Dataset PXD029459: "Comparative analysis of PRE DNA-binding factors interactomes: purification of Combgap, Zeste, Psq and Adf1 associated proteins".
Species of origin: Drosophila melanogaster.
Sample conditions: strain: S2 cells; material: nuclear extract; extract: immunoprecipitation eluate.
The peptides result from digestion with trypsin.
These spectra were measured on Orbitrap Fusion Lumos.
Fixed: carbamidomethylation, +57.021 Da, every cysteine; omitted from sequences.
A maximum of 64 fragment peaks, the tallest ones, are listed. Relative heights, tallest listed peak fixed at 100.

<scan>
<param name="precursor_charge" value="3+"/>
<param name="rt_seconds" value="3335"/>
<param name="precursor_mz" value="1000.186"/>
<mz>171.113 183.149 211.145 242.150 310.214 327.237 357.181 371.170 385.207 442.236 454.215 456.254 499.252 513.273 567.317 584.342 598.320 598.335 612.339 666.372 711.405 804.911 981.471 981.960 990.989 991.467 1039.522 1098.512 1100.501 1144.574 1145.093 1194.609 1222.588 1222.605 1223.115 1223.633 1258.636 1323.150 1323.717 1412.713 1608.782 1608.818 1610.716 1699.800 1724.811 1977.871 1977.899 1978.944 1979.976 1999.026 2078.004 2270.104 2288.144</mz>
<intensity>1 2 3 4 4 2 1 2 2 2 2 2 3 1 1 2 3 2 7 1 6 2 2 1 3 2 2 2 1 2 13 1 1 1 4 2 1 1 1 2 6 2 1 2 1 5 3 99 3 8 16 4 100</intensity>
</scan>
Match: VAAIEAGVPIVPGTDGPVTTKEEALEFCK
Assignment confidence: 90%
Not ruled out: none close
Molecular formula: C133H216N32O44S; Bonds covered: 9 of 28; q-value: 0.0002; Protein: Pyruvate carboxylase (Pcb, Q0E9E2); Species: Drosophila melanogaster; Neutral mass: 2997.536 Da; Order taken from the database: V1-A2, I4-A6, P9-I10, P12-D15, G16-E26, F27-K29
Fragment matches: b(2) at 171.113; internal-PI-CO at 183.149; internal-PI at 211.145; b(3) at 242.150; internal-VPI at 310.214; internal-AAIE at 385.207; y(3) at 454.215; a(7) at 584.342; b(7) at 612.339; b(8) at 711.405; y(14)^2+ at 804.911; y(18)-NH3^2+ at 981.471; y(19)^2+ at 1039.522; y(21)^2+ at 1144.574; y(23)^2+ at 1222.605; y(14) at 1608.782; y(18) at 1978.944; y(19) at 2078.004; y(21)-H2O at 2270.104; y(21) at 2288.144